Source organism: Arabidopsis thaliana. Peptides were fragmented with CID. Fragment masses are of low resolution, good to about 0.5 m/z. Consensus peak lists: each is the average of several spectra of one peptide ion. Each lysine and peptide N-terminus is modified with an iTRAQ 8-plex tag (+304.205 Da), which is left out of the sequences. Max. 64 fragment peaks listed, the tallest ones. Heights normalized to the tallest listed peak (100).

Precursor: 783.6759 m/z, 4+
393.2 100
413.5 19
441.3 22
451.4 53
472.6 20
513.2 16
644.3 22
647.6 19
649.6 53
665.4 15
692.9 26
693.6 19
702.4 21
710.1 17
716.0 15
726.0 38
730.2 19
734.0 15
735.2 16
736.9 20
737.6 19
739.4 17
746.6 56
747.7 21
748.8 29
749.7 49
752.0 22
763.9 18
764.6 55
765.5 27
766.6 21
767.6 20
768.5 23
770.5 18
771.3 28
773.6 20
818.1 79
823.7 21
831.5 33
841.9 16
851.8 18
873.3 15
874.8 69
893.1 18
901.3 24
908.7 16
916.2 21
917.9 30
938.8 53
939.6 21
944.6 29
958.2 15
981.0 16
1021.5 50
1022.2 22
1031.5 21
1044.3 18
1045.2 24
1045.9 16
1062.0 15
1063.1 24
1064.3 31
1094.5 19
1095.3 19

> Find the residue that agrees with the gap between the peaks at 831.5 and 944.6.
The gap is 113.1, which matches leucine or isoleucine (L/I), residue mass 113.1.

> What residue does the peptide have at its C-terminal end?
Lysine, i.e. K.

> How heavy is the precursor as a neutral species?
Take the m/z, subtract 1.00728, multiply what remains by 4, and you get 3130.674 Da.

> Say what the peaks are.
y1 451.4
y4 768.5
y9^2 649.6
y11^2 749.7
y13^2 841.9
y16^2 1045.2
b5 831.5
b6 944.6
b12^2 818.1
b13^2 874.8
b14^2 917.9

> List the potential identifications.
NLDLAIVDEYIAISSEEAIETSK [99%]

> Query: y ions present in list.
y1, y4, y9, y11, y13 and y16.

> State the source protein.
Cysteine synthase, chloroplastic/chromoplastic (OASB, P47999), residues 304 to 326.